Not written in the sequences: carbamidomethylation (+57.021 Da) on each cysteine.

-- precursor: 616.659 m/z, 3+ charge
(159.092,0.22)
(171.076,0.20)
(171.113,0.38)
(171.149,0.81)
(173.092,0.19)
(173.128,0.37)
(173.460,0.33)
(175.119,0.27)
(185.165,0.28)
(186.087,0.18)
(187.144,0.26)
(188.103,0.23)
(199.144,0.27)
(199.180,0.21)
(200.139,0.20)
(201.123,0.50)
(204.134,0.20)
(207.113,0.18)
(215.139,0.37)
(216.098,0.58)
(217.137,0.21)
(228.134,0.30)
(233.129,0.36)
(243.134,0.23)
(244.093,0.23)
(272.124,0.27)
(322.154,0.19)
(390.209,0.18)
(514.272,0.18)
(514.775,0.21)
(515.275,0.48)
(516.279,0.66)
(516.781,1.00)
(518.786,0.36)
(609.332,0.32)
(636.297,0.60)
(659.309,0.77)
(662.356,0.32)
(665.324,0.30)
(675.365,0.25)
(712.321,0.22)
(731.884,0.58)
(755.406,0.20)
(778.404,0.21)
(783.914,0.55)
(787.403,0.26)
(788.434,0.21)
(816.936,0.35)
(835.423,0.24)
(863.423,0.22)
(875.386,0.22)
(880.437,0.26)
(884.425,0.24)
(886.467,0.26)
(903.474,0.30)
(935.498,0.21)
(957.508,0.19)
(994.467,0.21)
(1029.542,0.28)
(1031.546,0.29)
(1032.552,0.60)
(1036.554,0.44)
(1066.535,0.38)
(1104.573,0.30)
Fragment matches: 175.119 = y(1), 188.103 = a(2), 216.098 = b(2), 228.134 = internal-GIG, 390.209 = y(4), 609.332 = y(12)^2, 659.309 = y(7), 731.884 = y(15)^2, 787.403 = y(8), 788.434 = y(16)^2, 816.936 = y(17)^2, 886.467 = y(9), 957.508 = y(10), 1104.573 = y(11)
ID: NTGIGSTIFAVKPGDGSAR
Conf.: confident, 99%
Chemical formula: C79H130N24O27; Calculated monoisotopic mass: 1846.9537 Da; Bond coverage: 11 of 18; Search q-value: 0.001; Observed mass: 1846.955 Da; Specificity: one end was not made by the enzyme

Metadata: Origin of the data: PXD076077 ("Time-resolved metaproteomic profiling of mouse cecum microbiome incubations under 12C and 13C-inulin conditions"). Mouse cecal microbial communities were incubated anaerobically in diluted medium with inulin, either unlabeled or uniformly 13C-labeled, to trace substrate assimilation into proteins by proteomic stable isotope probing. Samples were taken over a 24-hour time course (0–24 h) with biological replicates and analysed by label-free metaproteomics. Proteins were subjected to digestion with trypsin. The spectra come from Orbitrap Fusion, and fragmentation was by HCD.